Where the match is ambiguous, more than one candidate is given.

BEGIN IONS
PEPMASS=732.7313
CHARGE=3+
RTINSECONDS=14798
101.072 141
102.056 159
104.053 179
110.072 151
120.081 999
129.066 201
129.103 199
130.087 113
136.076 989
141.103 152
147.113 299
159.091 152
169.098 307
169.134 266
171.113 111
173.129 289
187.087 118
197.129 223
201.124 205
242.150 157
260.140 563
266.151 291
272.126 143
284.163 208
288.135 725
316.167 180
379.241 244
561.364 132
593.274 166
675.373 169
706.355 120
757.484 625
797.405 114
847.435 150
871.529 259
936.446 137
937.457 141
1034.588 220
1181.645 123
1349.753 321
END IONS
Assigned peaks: 147.11 (y1), 561.36 (y5), 757.48 (y7), 379.24 (y7²⁺), 871.53 (y8), 1034.59 (y9), 1181.65 (y10), 1349.75 (y12), 675.37 (y12²⁺), 288.14 (b2), 847.44 (b7), 129.10 (y1-H2O), 130.09 (y1-NH3), 260.14 (a2), 141.10 (internal-PA-CO), 169.10 (internal-PA), 169.13 (internal-PV-CO), 173.13 (internal-SI-CO), 197.13 (internal-PV), 201.12 (internal-SI), 266.15 (internal-PVS-H2O), 284.16 (internal-PVS), 316.17 (internal-PAF), 593.27 (internal-PAFYN), 120.08 (immonium F), 136.08 (immonium Y), 159.09 (immonium W)
Peptide: TWYPVSIPAFYNPVTSLLK
Estimated confidence: 90%
Mods: none
Formula: C108H158N22O27
Calculated monoisotopic mass: 2195.1667 Da
Precursor error: +2.5 ppm
Protein match: Ribosome biogenesis protein BMS1 homolog (BMS1, Q14692)
Residues: 1100-1118
Taxon: Homo sapiens
Neutral mass: 2195.172 Da

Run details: The sample derives from Homo sapiens. Sample conditions: material: cell line; strain: IGROV1. Digest: trypsin. The peptide ions were fragmented by HCD.